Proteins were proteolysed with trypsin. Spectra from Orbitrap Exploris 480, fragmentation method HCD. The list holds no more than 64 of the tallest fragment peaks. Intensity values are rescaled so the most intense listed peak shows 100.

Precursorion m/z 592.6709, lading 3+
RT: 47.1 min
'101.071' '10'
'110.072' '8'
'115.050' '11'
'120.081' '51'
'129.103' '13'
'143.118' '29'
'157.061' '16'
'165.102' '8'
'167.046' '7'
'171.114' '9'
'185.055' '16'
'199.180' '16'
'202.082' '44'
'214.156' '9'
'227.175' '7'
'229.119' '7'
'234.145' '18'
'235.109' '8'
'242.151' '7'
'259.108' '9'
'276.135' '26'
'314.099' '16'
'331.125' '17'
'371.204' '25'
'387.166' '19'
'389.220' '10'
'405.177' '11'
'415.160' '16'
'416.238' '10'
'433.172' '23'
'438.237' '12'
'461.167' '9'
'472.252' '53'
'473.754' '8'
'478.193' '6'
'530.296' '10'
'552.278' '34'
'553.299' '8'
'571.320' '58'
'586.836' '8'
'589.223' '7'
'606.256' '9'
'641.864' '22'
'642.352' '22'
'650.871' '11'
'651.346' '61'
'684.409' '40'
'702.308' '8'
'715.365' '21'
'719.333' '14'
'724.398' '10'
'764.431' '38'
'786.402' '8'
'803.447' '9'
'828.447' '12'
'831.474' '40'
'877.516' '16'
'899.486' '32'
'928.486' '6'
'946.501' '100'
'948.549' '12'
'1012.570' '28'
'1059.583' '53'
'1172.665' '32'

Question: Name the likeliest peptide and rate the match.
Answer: GIDTEKAIALIVNGFSK [high]

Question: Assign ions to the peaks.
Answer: {"651.346": "y6", "120.081": "imm(F)", "764.431": "y7", "552.278": "y5", "899.486": "b9", "143.118": "a2", "1012.570": "b10", "715.365": "b7", "234.145": "y2", "877.516": "y8", "129.103": "y1-H2O", "828.447": "b8", "438.237": "y4", "948.549": "y9", "171.114": "b2", "803.447": "y15²⁺"}
Likely also present: SNEFQLIDFLVTHSK (3+), giving b2 202.082, b3 331.125, y3 371.204, y4 472.252, b4 478.193, y5 571.320, b5 606.256, y6 684.409, b6 719.333, y7 831.474, y8 946.501, y9 1059.583, y10 1172.665